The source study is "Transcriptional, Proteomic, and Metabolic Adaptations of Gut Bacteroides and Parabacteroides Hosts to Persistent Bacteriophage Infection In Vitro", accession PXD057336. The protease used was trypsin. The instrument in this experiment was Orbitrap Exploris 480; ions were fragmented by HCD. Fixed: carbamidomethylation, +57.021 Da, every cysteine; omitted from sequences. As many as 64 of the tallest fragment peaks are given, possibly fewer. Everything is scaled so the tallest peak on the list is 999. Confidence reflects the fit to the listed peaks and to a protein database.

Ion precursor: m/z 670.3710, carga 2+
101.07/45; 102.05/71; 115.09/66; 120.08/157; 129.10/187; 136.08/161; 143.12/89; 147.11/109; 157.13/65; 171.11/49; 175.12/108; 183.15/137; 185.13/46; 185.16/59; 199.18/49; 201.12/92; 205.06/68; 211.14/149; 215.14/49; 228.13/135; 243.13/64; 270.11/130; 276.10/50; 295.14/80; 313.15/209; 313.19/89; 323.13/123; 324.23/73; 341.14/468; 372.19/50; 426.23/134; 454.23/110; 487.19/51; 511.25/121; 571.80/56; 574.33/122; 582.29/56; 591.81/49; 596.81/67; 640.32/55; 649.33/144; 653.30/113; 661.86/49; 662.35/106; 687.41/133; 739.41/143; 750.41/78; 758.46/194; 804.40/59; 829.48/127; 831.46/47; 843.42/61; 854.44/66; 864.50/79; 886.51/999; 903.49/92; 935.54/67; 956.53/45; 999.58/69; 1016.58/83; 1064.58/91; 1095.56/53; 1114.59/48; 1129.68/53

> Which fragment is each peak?
| m/z | ion |
|---|---|
| 175.12 | y1 +R |
| 574.33 | y5 |
| 687.41 | y6 +I |
| 758.46 | y7 +A |
| 829.48 | y8 +A |
| 886.51 | y9 +G |
| 999.58 | y10 +I |
| 270.11 | b3 +[-17.0265]-QGT |
| 341.14 | b4 +A |
| 454.23 | b5 +I |
| 511.25 | b6 +G |
| 582.29 | b7 +A |
| 1064.58 | b12 |
| 323.13 | b4-18 |
| 313.15 | a4 |
| 426.23 | a5 |
| 661.86 | precursor-17(2+) |
| 143.12 | internal IG-28 |
| 157.13 | internal AI-28 |
| 171.11 | internal IG |
| 185.13 | internal AI |
| 228.13 | internal IN |
| 313.19 | internal AIGA |
| 101.07 | Imm-Q |

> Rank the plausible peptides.
1. [-17.0265]-QGTAIGAAINLATR (prob. 99%)

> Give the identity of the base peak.
The ion y9 gives the peak at m/z 886.51; it corresponds to the last 9 residues (GAAINLATR), charge 1+.

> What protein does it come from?
VWA domain-containing protein (DW712_12755, A0A139KQI9, Bacteroides intestinalis), residues 168 to 181; it is shared, with other genes numbering 1.

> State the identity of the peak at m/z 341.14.
The ion at m/z 341.14 is b4, corresponding to the first 4 residues (QGTA), charge 1+.